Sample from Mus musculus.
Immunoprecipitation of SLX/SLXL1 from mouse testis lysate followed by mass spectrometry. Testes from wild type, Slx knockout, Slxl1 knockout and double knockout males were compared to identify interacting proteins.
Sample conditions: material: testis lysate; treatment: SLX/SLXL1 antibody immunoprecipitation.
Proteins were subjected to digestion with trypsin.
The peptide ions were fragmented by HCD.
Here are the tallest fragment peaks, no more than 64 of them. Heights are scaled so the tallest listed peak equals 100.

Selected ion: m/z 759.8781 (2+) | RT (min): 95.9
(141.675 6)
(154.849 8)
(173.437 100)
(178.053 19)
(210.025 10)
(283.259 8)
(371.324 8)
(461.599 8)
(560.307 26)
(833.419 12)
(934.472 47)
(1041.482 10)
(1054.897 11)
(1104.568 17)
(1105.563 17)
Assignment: LDGEGITC(cam)IGNLEK, strong
Molecular formula: C63H107N17O24S; Mass error: +1.4 ppm; Source protein: Leucine-rich repeat-containing protein 46 (Lrrc46, Q9DAP0); Protein positions: 55-68
Peak assignments:
ion	m/z
y(5)	560.307
y(7) +C(cam)I	833.419
y(8) +T	934.472
y(10) +GI	1104.568
y(10) isotope	1105.563